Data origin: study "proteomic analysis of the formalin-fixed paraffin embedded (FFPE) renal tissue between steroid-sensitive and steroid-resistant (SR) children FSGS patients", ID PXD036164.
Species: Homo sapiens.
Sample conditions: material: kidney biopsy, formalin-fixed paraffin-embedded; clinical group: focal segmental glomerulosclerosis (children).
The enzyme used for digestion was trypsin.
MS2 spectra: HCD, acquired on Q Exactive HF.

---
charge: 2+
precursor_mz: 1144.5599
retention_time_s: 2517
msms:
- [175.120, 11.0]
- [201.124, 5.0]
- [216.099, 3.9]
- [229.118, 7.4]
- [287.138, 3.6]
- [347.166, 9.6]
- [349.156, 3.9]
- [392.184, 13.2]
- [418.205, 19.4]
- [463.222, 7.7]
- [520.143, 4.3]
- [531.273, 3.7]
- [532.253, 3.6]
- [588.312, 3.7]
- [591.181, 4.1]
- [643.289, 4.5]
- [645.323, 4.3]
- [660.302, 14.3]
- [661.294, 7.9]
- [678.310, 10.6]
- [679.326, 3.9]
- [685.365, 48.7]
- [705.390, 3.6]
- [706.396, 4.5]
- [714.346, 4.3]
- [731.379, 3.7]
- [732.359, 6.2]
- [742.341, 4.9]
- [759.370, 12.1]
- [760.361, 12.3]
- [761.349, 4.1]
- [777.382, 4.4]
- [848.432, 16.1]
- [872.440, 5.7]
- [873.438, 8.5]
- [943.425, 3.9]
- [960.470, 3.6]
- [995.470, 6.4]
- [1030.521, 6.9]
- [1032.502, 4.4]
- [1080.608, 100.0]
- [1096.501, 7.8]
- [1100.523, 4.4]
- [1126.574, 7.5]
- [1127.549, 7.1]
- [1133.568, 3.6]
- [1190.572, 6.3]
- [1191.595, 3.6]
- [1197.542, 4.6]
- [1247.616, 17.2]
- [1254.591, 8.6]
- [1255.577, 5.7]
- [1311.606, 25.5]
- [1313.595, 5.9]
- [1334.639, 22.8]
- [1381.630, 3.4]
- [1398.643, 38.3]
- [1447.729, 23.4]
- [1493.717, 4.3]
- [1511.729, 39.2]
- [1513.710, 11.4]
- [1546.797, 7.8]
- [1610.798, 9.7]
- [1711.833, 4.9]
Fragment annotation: 175.120 = y1 | 201.124 = a2 | 216.099 = internal NT | 229.118 = b2 | 287.138 = internal ANT | 347.166 = y2 | 392.184 = b3 | 418.205 = y3 | 463.222 = b4 | 588.312 = y5 | 660.302 = b6-H2O | 661.294 = b6-NH3 | 678.310 = b6 | 685.365 = y6 | 759.370 = b7-H2O | 760.361 = b7-NH3 | 777.382 = b7 | 848.432 = y7 | 872.440 = b8-H2O | 873.438 = b8-NH3 | 960.470 = b9-NH3 | 995.470 = y8 | 1096.501 = y9 | 1133.568 = y10-CH4SO | 1197.542 = y10 | 1247.616 = y12-CH4SO | 1254.591 = y11 | 1311.606 = y12 | 1334.639 = y13-CH4SO | 1381.630 = y13-NH3 | 1398.643 = y13 | 1447.729 = y14-CH4SO | 1493.717 = y14-H2O | 1511.729 = y14 | 1546.797 = y15-CH4SO | 1610.798 = y15 | 1711.833 = y16
Top hit: DLYANTVLSGGTTM[Oxidation]YPGIAD[Carbamidomethyl]R (confidence 90%)
Mods: oxidation on M14 and carbamidomethylation on D20
Molecular formula: C98H154N26O35S
Theoretical neutral mass: 2287.0791 Da
Error: +11.4 ppm
Matched intensity: 66%
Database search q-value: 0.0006
Order not shown by the fragments: D1-L2, G17-I18